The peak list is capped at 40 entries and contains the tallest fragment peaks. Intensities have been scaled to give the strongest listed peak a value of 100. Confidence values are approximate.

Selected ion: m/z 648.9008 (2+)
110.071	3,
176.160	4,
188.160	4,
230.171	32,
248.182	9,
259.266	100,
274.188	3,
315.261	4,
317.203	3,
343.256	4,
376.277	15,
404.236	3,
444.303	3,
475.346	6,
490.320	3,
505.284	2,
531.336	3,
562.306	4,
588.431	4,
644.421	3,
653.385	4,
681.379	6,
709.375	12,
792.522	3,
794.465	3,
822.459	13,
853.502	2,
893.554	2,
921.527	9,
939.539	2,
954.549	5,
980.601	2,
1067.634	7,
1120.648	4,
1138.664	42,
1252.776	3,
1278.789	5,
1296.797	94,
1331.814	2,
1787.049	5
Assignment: (tmt)-SSTGFLVK(tmt) (confidence 99%)
Modifications: a TMT 6/10/11-plex tag on the N-terminus and a TMT 6/10/11-plex tag on K8
Theoretical neutral mass: 1295.7855 Da
Precursor mass error: +1.2 ppm
Backbone bonds with an ion: 7 of 7
Protein: Replication termination protein (rtp, P0CI76)
Protein positions: 7-14
Order not fixed by the main ion series: none
Annotated peaks: 376.28 y1; 475.35 y2; 588.43 y3; 792.52 y5; 980.60 y7; 317.20 b1; 404.24 b2; 505.28 b3; 562.31 b4; 709.38 b5; 822.46 b6; 921.53 b7; 681.38 a5; 794.47 a6; 1296.80 prec; 230.17 intact tag

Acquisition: This one is from Bacillus subtilis PY79. Protein digestion was performed with trypsin. Acquisition was done on Orbitrap Fusion.